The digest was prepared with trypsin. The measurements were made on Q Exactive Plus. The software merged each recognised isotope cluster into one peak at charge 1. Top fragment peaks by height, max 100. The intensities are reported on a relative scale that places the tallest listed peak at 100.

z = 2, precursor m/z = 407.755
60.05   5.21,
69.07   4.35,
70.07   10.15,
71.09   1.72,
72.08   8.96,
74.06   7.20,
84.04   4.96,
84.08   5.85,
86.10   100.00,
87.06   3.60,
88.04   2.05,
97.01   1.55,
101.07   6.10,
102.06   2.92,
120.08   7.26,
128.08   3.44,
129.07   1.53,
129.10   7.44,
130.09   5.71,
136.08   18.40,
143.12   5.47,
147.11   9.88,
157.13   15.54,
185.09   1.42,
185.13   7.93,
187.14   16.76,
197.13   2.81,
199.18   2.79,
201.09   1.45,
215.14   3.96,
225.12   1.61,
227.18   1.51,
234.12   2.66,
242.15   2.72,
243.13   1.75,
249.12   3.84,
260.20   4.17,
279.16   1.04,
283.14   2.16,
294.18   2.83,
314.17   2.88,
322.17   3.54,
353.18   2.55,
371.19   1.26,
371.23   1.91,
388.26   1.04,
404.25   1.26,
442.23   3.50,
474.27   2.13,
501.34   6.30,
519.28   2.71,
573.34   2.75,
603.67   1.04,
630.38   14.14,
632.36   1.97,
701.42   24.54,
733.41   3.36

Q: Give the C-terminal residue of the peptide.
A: Lysine (K)

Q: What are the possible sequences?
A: IAELQLK
Confidence: confident

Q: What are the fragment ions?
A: {"84.04": "immonium E-H2O", "84.08": "immonium K-NH3", "86.10": "immonium L/I", "101.07": "immonium Q", "102.06": "immonium E", "129.10": "y1-H2O", "130.09": "y1-NH3", "147.11": "y1", "157.13": "a2", "185.13": "b2", "201.09": "internal AE", "215.14": "internal EL-CO", "225.12": "internal EL-H2O", "242.15": "internal LQ", "243.13": "internal EL", "260.20": "y2", "314.17": "b3", "371.23": "y3-NH3", "388.26": "y3", "442.23": "internal AELQ", "501.34": "y4", "630.38": "y5", "701.42": "y6"}

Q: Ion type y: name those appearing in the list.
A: y1, y2, y3, y4, y5 and y6.

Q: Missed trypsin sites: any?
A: Count: 0.